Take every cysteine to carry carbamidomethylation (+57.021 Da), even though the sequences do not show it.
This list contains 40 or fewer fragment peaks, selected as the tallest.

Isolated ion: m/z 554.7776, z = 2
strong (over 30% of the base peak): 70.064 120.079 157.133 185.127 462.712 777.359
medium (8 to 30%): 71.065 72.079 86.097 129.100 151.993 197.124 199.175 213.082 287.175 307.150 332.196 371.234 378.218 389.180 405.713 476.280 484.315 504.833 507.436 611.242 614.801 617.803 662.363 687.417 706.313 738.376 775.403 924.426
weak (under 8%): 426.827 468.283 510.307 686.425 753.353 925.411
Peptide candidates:
- ALFPDDFQR, medium, 75%
Marked peaks: [(120.079, "immonium F"), (462.712, "y7 2+"), (777.359, "y6"), (157.133, "a2"), (70.064, "immonium P"), (185.127, "b2"), (389.180, "y6 2+"), (924.426, "y7"), (332.196, "b3"), (86.097, "immonium L/I")]

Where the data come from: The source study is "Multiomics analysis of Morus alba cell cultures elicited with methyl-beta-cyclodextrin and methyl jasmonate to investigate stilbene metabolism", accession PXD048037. Species sampled: Morus alba. Experimental condition: material: suspension culture cells; extract: total protein, phenol extraction, tryptic digest. Proteolysis: trypsin. Data were collected with CID fragmentation on 6550 iFunnel Q-TOF LC/MS.